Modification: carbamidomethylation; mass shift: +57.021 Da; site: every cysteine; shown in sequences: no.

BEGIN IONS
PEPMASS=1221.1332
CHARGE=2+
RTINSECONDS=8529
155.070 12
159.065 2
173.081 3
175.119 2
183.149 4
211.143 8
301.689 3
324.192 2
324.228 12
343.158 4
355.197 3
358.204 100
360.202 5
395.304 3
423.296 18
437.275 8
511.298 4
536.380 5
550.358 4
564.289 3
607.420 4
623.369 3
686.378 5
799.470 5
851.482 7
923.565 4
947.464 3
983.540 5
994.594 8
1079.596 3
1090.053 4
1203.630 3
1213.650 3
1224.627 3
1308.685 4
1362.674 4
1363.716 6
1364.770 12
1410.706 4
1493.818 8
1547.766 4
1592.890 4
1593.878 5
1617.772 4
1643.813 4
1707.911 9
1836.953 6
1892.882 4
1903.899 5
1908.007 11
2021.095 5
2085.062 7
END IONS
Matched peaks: 175.119 y1, 324.192 b3, 437.275 b4, 550.358 b5, 686.378 y6, 799.470 y7, 1079.596 b10, 1362.674 y12
Sequence: [Gln->pyro-Glu]-QIVLIYAGTHGYLDDIPVESVR - probable
Molecular formula: C112H173N27O34; Calculated monoisotopic mass: 2440.2638 Da; Error: -4.9 ppm; Share of listed intensity explained: 9%; Bonds covered: 7 of 21; Source protein: ATP synthase subunit alpha (atpA, O66907); Protein positions: 434-455; Measured neutral mass: 2440.252 Da; Stretches of unproven order: Q1-V3, Y6-H10, G11-D15, P17-V21

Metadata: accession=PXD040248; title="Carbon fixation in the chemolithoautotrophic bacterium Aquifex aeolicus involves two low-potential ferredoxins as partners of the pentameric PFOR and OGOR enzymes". Taxonomy: Aquifex aeolicus. Cells lysed, total soluble and membrane proteins solubilised in 5% SDS, trypsin digested on S-Trap micro columns; nano-LC C18 (EASY-spray) on Q Exactive Plus, top-10 data-dependent acquisition, Proteome Discoverer/Sequest search. Sample conditions: strain: VF5; material: cells; medium: SME mineral medium with thiosulfate under H2/CO2; time: late exponential phase; extract: total protein extract (5% SDS), S-Trap digestion. Protease used: trypsin. Peptide fragmentation: HCD.